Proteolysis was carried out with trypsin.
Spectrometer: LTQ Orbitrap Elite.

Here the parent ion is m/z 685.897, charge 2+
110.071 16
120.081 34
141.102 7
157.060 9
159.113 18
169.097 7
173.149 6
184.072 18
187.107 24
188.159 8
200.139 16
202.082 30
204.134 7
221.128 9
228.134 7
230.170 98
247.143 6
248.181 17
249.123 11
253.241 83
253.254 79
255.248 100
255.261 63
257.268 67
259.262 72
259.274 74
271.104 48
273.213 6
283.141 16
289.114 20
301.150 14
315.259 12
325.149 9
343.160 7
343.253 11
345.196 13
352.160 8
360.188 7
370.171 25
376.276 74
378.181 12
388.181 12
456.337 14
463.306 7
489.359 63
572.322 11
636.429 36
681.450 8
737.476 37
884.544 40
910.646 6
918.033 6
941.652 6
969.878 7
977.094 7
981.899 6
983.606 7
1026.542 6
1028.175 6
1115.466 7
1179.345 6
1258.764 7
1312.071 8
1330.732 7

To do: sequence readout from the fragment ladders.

With a charge of 2+, the precursor at m/z 685.897 amounts to 1369.779 Da as a neutral molecule.

The y series goes from the C-terminus, and its starting value is water plus a proton (19.018):
y1 376.276: +357.258 = K(+229.16)
y2 489.359: +113.083 = L/I
y3 636.429: +147.070 = F
y4 737.476: +101.047 = T
y5 884.544: +147.068 = F
y6 983.606: +99.062 = V
From the last y ion to the whole peptide (MH+): 387.18 = a gap of unknown composition

b ladder, read from the N-terminal end, beginning with a proton (1.007):
b2 187.107: +186.100 = a gap that fits S + V (order open)
b3 301.150: +114.043 = N
b4 388.181: +87.031 = S

These steps get as far as <186.100>NSVFTFLK[TMT6plex], leaving the gaps open. I and L are not distinguished.

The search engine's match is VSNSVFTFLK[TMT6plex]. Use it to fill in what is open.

186.100: VS, 186.100 by calculation
Calculated mass 1369.781 Da; observed 1369.779 Da.

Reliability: near certain, 99%
Fragment assignments:
ion	m/z
immonium F	120.081
a2	159.113
b2-H2O	169.097
b2	187.107
tag ion	230.170
SNS-H2O internal	271.104
b3-H2O	283.141
SNS internal	289.114
b3	301.150
a4	360.188
b4-H2O	370.171
y1	376.276
b4	388.181
y2	489.359
y3	636.429
y4	737.476
y5	884.544
y6	983.606